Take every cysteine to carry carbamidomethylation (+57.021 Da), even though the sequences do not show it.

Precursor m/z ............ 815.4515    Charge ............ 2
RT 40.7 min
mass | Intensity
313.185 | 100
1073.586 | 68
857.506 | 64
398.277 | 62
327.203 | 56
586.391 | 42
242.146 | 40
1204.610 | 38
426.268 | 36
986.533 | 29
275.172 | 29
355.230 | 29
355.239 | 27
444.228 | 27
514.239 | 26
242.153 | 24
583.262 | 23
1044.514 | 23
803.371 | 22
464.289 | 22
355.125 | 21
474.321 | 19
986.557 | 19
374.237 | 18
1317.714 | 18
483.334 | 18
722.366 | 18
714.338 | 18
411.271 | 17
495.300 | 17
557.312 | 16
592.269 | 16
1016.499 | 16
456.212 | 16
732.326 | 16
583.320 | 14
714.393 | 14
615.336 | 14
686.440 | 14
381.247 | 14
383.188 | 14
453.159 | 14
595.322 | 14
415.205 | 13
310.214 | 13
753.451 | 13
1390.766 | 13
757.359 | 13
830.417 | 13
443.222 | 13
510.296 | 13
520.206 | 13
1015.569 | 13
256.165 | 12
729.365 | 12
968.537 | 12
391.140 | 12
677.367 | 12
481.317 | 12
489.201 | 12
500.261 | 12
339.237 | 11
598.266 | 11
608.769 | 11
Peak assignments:
242.153 b3
275.172 y3
313.185 b4
327.203 int(VVAG)
374.237 y4
398.277 a5
426.268 b5
557.312 b6
586.391 y6
830.417 b9
857.506 y9
968.537 y10-H2O
986.557 y10
1044.514 b11
1073.586 y11
1204.610 y12
1317.714 y13
Proposed peptide: AAVALMSEGDVLVVAGK (high, 99%)
Mods: none | Elemental formula: C71H124N18O23S | Calculated monoisotopic mass: 1628.8807 Da | Intensity explained: 45% | Protein match: UDP-N-acetylmuramoyl-L-alanyl-D-glutamate--2,6-diaminopimelate ligase (murE, Q9A595) | Protein positions: 440-456 | Observed mass: 1628.888 Da

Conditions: The sample under study is from Caulobacter vibrioides NA1000. The sample: strain: NA1000; material: whole cells. Cleavage enzyme: trypsin. The peptides were measured on timsTOF Pro.